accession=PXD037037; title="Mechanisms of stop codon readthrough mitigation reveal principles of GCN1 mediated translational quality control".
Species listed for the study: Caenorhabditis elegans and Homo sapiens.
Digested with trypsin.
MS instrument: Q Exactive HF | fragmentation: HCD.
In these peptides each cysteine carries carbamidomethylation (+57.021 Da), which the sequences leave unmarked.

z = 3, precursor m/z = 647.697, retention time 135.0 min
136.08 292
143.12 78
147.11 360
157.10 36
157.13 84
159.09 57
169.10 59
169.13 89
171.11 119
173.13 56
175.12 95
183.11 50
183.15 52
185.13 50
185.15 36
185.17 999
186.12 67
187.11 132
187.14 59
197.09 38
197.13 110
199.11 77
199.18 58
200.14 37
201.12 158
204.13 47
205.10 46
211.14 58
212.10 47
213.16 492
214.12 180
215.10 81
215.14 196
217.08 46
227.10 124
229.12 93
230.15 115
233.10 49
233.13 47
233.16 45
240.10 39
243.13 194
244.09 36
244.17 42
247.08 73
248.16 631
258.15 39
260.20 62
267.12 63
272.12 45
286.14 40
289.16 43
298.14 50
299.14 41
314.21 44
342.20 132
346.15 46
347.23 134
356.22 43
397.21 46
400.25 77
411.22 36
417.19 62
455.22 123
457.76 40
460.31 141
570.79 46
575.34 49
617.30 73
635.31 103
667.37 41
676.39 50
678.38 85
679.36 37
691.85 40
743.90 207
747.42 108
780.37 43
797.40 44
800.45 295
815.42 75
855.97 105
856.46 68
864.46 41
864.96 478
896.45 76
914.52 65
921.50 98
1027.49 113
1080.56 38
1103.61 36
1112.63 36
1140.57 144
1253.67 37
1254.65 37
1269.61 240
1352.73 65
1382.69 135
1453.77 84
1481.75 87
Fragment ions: y1 at 147.11; internal-PT-28 at 171.11; internal-VT-28 at 173.13; internal-VT-18 at 183.11; a2 at 185.17; internal-PT at 199.11; internal-VT at 201.12; b2 at 213.16; internal-LE-28 at 215.14; internal-PE at 227.10; internal-LD at 229.12; y2-18 at 230.15; internal-LE at 243.13; y2 at 248.16; a3 at 314.21; b3 at 342.20; y3 at 347.23; internal-LEL at 356.22; internal-PELD at 455.22; y8^2 at 457.76; y4 at 460.31; y5 at 575.34; y12^2 at 678.38; y13^2 at 743.90; y14^2 at 800.45; y15-17^2 at 856.46; y15^2 at 864.96; y8 at 914.52; y16^2 at 921.50; y10 at 1112.63; b11 at 1253.67; a13 at 1453.77; b13 at 1481.75
Leading candidate: VLELMSRPTPELDLVTK
Conf.: 99%
Mods: none; Monoisotopic mass: 1940.0652 Da; Matched intensity: 56%; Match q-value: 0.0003; Protein match: Endocytosis protein RME-8 (rme-8, G5ED36); Residues: 2048-2064; Protein's organism: Caenorhabditis elegans; Precursor neutral mass: 1940.069 Da; Order not fixed by the main ion series: S6-R7, P8-T9, P10-E11